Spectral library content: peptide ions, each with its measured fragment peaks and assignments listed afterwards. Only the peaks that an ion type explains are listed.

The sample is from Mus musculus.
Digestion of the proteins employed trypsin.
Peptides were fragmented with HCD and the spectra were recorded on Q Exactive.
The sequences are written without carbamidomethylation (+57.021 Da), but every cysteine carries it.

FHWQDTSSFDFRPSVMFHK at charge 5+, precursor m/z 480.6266
104.0531|15(imm M)  110.0716|46(imm H)  120.0810|100(imm F)
129.1023|21(y1-H2O)  130.0863|17(y1-NH3)  147.1125|24(y1)
159.0921|14(imm W)  266.1607|9(y2-H2O)  284.1713|13(y2)
285.1346|62(b2)  408.1764|9(b6++)  431.2385|18(y3)
471.2121|17(b3)  562.2791|12(y4)  574.8054|33(y9++)
632.3184|37(y10++)  705.8524|16(y11++)  706.3539|19(y11++ iso1)
ID confidence: very strong, 99%

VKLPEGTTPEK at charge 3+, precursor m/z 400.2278
102.0553|21(imm E)  129.1023|100(y1-H2O)  130.0863|10(y1-NH3)
147.1127|20(y1)  228.1703|12(b2)  258.1451|4(y2-H2O)
276.1552|9(y2)  284.1245|5(int. PEG)  341.2533|4(b3)
373.2083|46(y3)  420.7073|20(y8-H2O++)  429.7126|17(y8++)
474.2538|15(y4)  632.3232|15(y6)  841.3929|7(y8-NH3)
858.4144|11(y8)
ID confidence: very strong, 99%

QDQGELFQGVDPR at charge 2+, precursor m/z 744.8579
101.0713|5(a1)  102.0555|4(imm E)  120.0807|13(imm F)
175.1189|5(y1)  244.0933|6(b2)  272.1718|100(y2)
300.1562|3(int. GEL)  355.1255|29(b3-NH3)  387.1989|6(y3)
412.1459|16(b4-NH3)  541.1896|28(b5-NH3)  543.2870|15(y5)
654.2710|13(b6-NH3)  671.3442|10(y6)  818.4164|21(y7)
931.4922|15(y8)
ID confidence: very strong, 99%